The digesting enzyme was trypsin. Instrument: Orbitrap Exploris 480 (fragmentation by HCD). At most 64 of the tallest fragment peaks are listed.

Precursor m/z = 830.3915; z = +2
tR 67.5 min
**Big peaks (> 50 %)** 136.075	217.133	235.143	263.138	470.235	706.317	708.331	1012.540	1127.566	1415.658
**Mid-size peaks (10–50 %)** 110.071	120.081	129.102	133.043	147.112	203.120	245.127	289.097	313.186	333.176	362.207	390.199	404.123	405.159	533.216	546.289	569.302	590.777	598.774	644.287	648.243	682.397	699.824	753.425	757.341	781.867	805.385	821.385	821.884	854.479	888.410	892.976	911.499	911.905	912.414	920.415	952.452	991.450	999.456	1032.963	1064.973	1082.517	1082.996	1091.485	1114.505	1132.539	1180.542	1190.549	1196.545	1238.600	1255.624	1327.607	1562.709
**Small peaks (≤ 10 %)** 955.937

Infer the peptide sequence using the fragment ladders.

In neutral form, the 2+ precursor at m/z 830.3915 has a mass of 1658.768 Da.

The y ions, taken from the C-terminus, build up from water plus a proton (19.018):
y1 147.112: +128.094 = K
y ion 333.176: +186.064 = a gap that could be W, or A + D, or E + G
y ion 470.235: +137.059 = H
y ion 569.302: +99.067 = V
y ion 753.425: +184.123 = a gap that could be A + L/I
y ion 854.479: +101.054 = T
y ion 911.499: +57.020 = G
y ion 1012.540: +101.041 = T
y ion 1127.566: +115.026 = D
y ion 1255.624: +128.058 = Q
y ion 1415.658: +160.034 = C(+57.02)
From the final y ion to the full peptide (MH+): 244.12 = a gap that could be F + P, or L/I + M

b ladder, starting at 1.007 for a proton, read from the N-terminus:
b2 245.127: +244.120 = a gap that could be F + P, or L/I + M
b3 405.159: +160.032 = C(+57.02)
b4 533.216: +128.057 = Q
b5 648.243: +115.027 = D
b ion 1091.485: +443.242 = an open gap
b ion 1190.549: +99.064 = V
b ion 1327.607: +137.058 = H
Whole peptide (MH+, less water) minus the last b ion: 314.16 = a gap that could be K + W

These steps get as far as [244.120 Da]C[Carbamidomethyl]QDTGT[184.123 Da]VH[186.064 Da]K, leaving the gaps open.

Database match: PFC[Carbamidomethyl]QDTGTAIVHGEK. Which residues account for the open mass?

244.120 Da is PF, whose residues add up to 244.121.
184.123 Da is AI, whose residues add up to 184.121.
186.064 Da is GE, whose residues add up to 186.064.
Its calculated mass is 1658.772 Da, and the precursor gives 1658.768.

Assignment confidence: 99%
Peak assignments:
* 110.071 = H immonium
* 120.081 = F immonium
* 129.102 = y(1)-H2O
* 133.043 = C(cam) immonium
* 147.112 = y(1)
* 217.133 = a(2)
* 245.127 = b(2)
* 289.097 = C[Carbamidomethyl]Q internal
* 333.176 = y(3)
* 404.123 = C[Carbamidomethyl]QD internal
* 405.159 = b(3)
* 470.235 = y(4)
* 533.216 = b(4)
* 569.302 = y(5)
* 648.243 = b(5)
* 699.824 = y(13)-NH3²⁺
* 708.331 = y(13)²⁺
* 753.425 = y(7)
* 757.341 = b(14)²⁺
* 781.867 = y(14)²⁺
* 821.385 = p-H2O²⁺
* 821.884 = p-NH3²⁺
* 854.479 = y(8)
* 911.499 = y(9)
* 1012.540 = y(10)
* 1091.485 = b(10)
* 1127.566 = y(11)
* 1190.549 = b(11)
* 1238.600 = y(12)-NH3
* 1255.624 = y(12)
* 1327.607 = b(12)
* 1415.658 = y(13)